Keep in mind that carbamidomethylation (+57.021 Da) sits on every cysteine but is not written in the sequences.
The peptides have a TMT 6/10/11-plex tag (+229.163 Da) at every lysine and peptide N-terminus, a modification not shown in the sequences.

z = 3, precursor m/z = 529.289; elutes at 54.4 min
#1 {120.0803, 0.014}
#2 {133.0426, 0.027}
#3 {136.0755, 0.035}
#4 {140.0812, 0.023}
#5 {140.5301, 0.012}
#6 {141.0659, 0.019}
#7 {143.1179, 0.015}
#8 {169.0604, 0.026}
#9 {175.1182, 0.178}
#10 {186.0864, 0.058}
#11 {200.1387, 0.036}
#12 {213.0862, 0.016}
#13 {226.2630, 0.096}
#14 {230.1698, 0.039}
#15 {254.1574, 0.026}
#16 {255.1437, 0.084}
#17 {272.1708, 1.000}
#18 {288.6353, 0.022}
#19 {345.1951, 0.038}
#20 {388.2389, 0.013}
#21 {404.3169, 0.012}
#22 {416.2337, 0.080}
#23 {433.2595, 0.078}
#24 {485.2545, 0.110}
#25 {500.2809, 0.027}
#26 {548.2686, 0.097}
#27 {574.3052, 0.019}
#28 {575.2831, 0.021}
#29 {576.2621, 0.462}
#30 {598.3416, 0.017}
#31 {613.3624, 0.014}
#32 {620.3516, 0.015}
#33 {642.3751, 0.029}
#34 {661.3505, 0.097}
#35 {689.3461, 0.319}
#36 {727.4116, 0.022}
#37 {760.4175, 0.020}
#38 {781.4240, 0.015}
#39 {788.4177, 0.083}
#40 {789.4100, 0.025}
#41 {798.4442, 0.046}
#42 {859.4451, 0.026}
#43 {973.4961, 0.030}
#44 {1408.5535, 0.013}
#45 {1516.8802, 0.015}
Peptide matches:
1. DACLVANILDPR - secure
PTMs: only the fixed ones | Elemental formula: C65[13C]4H117N18[15N]O21S | Share of listed intensity explained: 80% | Protein match: Vacuolar protein sorting-associated protein 53 homolog (VPS53, Q5VIR6) | Protein positions: 240-251 | Species: Homo sapiens | Measured neutral mass: 1584.845 Da
Assigned peaks:
immonium C(cam)	133.04
y1	175.12
internal-AN	186.09
internal-DP	213.09
intact tag	230.17
y2-NH3	255.14
y2	272.17
b1	345.20
a2	388.24
b2	416.23
y4	500.28
a3	548.27
b3	576.26
y5	613.36
a4	661.35
b4	689.35
y6	727.41
a5	760.42
y7-NH3	781.42
b5	788.42
y7	798.44
b6	859.45
b7	973.50

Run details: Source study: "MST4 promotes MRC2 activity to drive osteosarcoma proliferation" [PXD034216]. The origin of the sample is Homo sapiens. Sample details: strain: SaOS-2; material: osteosarcoma cells; tmt mix: MST4 overexpression and empty vector control, three replicates each. Proteins were digested with trypsin. Instrument used: Orbitrap Fusion. Fragmentation used: HCD.